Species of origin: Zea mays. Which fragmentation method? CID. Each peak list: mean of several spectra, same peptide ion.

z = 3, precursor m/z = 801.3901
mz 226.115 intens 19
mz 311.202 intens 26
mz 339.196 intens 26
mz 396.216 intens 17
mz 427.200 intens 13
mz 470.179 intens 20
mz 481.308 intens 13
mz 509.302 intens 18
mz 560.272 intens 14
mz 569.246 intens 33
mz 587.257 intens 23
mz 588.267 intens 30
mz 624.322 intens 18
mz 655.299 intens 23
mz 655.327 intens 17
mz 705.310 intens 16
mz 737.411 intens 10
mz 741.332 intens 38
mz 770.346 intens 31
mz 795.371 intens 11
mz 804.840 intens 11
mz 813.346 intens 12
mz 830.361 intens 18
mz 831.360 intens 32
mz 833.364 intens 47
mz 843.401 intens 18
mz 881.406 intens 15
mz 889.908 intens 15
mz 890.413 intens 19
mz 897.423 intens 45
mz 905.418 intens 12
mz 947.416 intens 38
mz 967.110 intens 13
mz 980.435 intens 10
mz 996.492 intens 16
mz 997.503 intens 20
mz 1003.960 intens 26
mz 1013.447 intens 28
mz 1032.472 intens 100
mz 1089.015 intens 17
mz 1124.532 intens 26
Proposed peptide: GPAIGIDLGTTYSC[+57.0215]VGVWQHDR
Posterior probability: 99%
Elemental formula: C105H160N30O33S
Theoretical neutral mass: 2401.1485 Da
Intensity explained: 62%
Bonds covered: 11 of 21
Protein match: Heat shock 70 kDa protein (HSP70, P11143)
Protein positions: 6-27
Marked peaks: b3 (226.12); a4 (311.20); b4 (339.20); b5 (396.22); y3 (427.20); a6 (481.31); b6 (509.30); b7 (624.32); b8 (737.41); y5 (741.33); precursor-H2O^3 (795.37); y14^2 (833.36); y15-NH3^2 (881.41); y15^2 (889.91); y15^2 isotope (890.41); y7 (897.42); y16^2 (947.42); y8 (996.49); y8 isotope (997.50); y17^2 (1003.96); y18^2 (1032.47); y19^2 (1089.02); y20^2 (1124.53)